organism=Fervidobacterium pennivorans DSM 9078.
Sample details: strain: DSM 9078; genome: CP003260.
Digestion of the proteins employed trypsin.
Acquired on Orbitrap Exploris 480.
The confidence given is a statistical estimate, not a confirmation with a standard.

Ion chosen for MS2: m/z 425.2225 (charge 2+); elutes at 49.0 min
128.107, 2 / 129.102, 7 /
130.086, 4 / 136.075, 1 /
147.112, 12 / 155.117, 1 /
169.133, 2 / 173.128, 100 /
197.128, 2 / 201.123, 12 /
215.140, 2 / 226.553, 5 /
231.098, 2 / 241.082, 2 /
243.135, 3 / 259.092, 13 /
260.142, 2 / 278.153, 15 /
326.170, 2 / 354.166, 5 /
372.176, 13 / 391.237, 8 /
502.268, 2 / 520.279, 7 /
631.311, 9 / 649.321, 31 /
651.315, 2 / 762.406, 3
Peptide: SLEELMK (almost certain, 99%)
PTMs: none | Molecular formula: C36H64N8O13S | Mass error: -1.1 ppm | Cleavages seen: 6 of 6 | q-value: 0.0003 | Source protein: Ferredoxin (Ferpe_1120, H9UCH8) | Protein positions: 6-12 | Taxon: Fervidobacterium pennivorans | Measured neutral mass: 848.430 Da
Ions assigned:
128.107, 2 <none> / 129.102, 7 <y1-H2O> /
130.086, 4 <y1-NH3> / 136.075, 1 <none> /
147.112, 12 <y1> / 155.117, 1 <none> /
169.133, 2 <none> / 173.128, 100 <a2> /
197.128, 2 <none> / 201.123, 12 <b2> /
215.140, 2 <internal-LE-CO> / 226.553, 5 <none> /
231.098, 2 <internal-EE-CO> / 241.082, 2 <internal-EE-H2O> /
243.135, 3 <internal-LE> / 259.092, 13 <internal-EE> /
260.142, 2 <y2-H2O> / 278.153, 15 <y2> /
326.170, 2 <none> / 354.166, 5 <internal-LEE-H2O> /
372.176, 13 <internal-LEE> / 391.237, 8 <y3> /
502.268, 2 <y4-H2O> / 520.279, 7 <y4> /
631.311, 9 <y5-H2O> / 649.321, 31 <y5> /
651.315, 2 <none> / 762.406, 3 <y6>